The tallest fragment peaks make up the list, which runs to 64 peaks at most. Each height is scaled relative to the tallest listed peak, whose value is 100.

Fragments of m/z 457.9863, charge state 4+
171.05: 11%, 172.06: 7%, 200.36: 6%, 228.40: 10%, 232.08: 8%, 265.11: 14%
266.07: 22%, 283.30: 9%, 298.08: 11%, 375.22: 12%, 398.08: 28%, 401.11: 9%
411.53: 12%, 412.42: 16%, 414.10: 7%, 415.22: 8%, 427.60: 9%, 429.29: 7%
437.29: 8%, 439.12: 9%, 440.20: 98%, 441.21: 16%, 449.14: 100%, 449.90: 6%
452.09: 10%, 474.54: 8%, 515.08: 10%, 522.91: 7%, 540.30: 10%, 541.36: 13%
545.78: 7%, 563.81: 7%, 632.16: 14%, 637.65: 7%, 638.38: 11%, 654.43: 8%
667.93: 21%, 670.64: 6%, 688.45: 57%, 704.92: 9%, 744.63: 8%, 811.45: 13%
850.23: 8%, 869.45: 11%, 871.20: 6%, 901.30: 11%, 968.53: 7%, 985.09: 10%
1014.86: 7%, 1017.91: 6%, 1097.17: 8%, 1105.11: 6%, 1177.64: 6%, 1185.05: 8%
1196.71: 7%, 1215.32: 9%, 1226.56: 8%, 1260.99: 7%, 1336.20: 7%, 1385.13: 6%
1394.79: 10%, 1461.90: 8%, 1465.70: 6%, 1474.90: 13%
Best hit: HSTQSLFEYM(ox)K(+8)GIQK(+8) (0.75); another sequence or form (0.25)
Assignments:
171.05: 11% unassigned, 172.06: 7% unassigned, 200.36: 6% unassigned, 228.40: 10% unassigned, 232.08: 8% unassigned, 265.11: 14% y2-H2O
266.07: 22% y2-NH3, 283.30: 9% y2, 298.08: 11% a3, 375.22: 12% unassigned, 398.08: 28% unassigned, 401.11: 9% b7++
411.53: 12% unassigned, 412.42: 16% unassigned, 414.10: 7% unassigned, 415.22: 8% unassigned, 427.60: 9% unassigned, 429.29: 7% unassigned
437.29: 8% b4-NH3, 439.12: 9% unassigned, 440.20: 98% unassigned, 441.21: 16% unassigned, 449.14: 100% unassigned, 449.90: 6% unassigned
452.09: 10% unassigned, 474.54: 8% unassigned, 515.08: 10% y8++, 522.91: 7% unassigned, 540.30: 10% unassigned, 541.36: 13% b5
545.78: 7% unassigned, 563.81: 7% unassigned, 632.16: 14% unassigned, 637.65: 7% unassigned, 638.38: 11% unassigned, 654.43: 8% b6
667.93: 21% unassigned, 670.64: 6% unassigned, 688.45: 57% y11++, 704.92: 9% unassigned, 744.63: 8% unassigned, 811.45: 13% unassigned
850.23: 8% unassigned, 869.45: 11% unassigned, 871.20: 6% unassigned, 901.30: 11% unassigned, 968.53: 7% unassigned, 985.09: 10% unassigned
1014.86: 7% unassigned, 1017.91: 6% unassigned, 1097.17: 8% unassigned, 1105.11: 6% unassigned, 1177.64: 6% unassigned, 1185.05: 8% unassigned
1196.71: 7% unassigned, 1215.32: 9% unassigned, 1226.56: 8% unassigned, 1260.99: 7% unassigned, 1336.20: 7% unassigned, 1385.13: 6% unassigned
1394.79: 10% unassigned, 1461.90: 8% unassigned, 1465.70: 6% unassigned, 1474.90: 13% unassigned

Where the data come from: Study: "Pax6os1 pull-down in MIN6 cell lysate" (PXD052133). Organism(s): Mus musculus. Sample details: strain: MIN6; material: cell lysate; treatment: RNA pull-down; bait: Pax6os1 (heavy) mixed with Slc16a1 3' UTR control (light). Proteins were subjected to digestion with trypsin. Acquisition details: instrument Orbitrap Fusion, fragmentation CID. Low-resolution MS/MS; allow 0.5 m/z on fragment masses.